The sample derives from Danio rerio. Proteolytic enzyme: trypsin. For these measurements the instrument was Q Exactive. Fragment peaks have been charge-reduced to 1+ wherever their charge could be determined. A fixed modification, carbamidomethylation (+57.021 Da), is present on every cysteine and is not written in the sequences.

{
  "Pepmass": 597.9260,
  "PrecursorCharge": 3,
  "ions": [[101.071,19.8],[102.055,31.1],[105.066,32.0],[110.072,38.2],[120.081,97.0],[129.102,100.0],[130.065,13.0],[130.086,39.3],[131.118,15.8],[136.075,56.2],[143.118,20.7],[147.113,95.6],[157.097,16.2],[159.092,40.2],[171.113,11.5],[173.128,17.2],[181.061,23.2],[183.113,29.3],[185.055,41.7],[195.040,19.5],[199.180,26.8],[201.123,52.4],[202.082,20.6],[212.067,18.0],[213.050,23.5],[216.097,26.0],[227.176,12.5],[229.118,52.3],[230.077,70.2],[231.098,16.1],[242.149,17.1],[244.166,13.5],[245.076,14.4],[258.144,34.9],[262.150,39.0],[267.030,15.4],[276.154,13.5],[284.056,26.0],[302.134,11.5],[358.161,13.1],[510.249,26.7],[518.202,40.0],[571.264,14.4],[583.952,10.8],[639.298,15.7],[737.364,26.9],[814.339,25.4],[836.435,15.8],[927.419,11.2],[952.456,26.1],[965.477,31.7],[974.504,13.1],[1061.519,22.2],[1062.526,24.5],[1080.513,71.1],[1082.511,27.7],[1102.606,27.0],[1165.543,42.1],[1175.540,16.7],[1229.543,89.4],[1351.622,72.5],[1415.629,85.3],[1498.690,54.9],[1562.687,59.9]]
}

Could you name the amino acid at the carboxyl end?
Lysine, i.e. K.

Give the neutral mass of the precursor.
In daltons, 1790.756, from (m/z − 1.00728) × 3.

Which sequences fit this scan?
DNFWM(+15.99)TREEYQEK
Conf.: 0.99

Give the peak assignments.
101.071  imm(Q)
102.055  imm(E)
120.081  imm(F)
129.102  y1-H2O+
130.086  y1-NH3+
136.075  imm(Y)
147.113  y1+
159.092  imm(W)
202.082  a2+
212.067  b2-H2O+
213.050  b2-NH3+
230.077  b2+
258.144  y2-H2O+
276.154  y2+
814.339  b12-H2O++
1082.511  y8+
1165.543  y9-CH4SO+
1229.543  y9+
1351.622  y10-CH4SO+
1415.629  y10+
1498.690  y11-CH4SO+
1562.687  y11+

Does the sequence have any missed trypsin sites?
The count is 1, after R7.